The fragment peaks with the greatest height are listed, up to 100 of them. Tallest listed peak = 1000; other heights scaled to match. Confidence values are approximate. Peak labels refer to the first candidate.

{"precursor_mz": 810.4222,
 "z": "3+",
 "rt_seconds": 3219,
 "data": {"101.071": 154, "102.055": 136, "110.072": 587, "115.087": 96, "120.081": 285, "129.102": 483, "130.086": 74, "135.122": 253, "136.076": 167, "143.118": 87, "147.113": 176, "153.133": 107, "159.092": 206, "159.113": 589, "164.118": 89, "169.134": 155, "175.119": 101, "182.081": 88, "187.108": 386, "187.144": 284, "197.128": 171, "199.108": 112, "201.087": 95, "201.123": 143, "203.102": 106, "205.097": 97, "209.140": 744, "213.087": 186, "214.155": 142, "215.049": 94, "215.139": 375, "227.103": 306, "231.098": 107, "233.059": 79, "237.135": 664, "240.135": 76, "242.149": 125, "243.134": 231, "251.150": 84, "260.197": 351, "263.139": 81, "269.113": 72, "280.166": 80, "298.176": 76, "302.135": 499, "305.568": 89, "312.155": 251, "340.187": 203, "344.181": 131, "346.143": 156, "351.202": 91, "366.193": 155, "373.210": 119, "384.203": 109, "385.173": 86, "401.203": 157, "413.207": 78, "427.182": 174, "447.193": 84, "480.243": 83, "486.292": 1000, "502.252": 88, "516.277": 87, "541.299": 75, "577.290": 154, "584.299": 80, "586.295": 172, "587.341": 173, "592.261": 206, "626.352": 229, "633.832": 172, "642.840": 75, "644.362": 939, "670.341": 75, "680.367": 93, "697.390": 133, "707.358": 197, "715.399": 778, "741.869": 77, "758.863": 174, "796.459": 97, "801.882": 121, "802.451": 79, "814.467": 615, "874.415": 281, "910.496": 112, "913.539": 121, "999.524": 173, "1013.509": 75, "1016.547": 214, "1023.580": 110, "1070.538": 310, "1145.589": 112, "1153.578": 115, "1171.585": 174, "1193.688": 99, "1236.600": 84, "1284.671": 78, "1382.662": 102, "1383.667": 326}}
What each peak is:
147.113	y1
260.197	y2
486.292	y4
587.341	y5
644.362	y6
715.399	y7
814.467	y8
913.539	y9
1016.547	y10
1145.589	y11
680.367	y13 2+
187.108	b2
302.135	b3
401.203	b4
502.252	b5
874.415	b8
1070.538	b10
1171.585	b11
586.295	b11 2+
1284.671	b12
642.840	b12 2+
707.358	b13 2+
758.863	b14 2+
129.102	y1-H2O
130.086	y1-NH3
626.352	y6-H2O
697.390	y7-H2O
796.459	y8-H2O
999.524	y10-NH3
1153.578	b11-H2O
577.290	b11-H2O 2+
633.832	b12-H2O 2+
159.113	a2
373.210	a4
169.134	internal PV-CO
187.144	internal TL-CO
197.128	internal PV
199.108	internal TP
201.123	internal VT
203.102	internal TE-CO
213.087	internal DP
215.049	internal EC-H2O
215.139	internal TL
227.103	internal PE
231.098	internal TE
233.059	internal EC
243.134	internal LE
280.166	internal PVT-H2O
298.176	internal PVT
312.155	internal DPV
340.187	internal PEL
344.181	internal TLE
346.143	internal LEC
385.173	internal GTPE
447.193	internal TLEC
102.055	imm. E
Matches:
1. SVDVTEKDPVTLECVVAGTPELK (99%)
Formula: C105H177N25O38S | Error: +1.7 ppm | Explained intensity: 65% | Bonds covered: 17 of 22 | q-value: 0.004 | Protein: Titin (Ttn, A2ASS6) | Location: 6037-6059 | Organism: Mus musculus | Stretches of unproven order: S1-V2, E6-D8, P9-V10, P20-E21

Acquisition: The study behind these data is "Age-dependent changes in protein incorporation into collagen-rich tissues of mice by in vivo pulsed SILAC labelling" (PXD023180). Sampled organism(s): Mus musculus. Conditions of this sample: treatment: pulsed SILAC heavy lysine diet. Protein digestion was performed with trypsin. The data were collected using HCD fragmentation.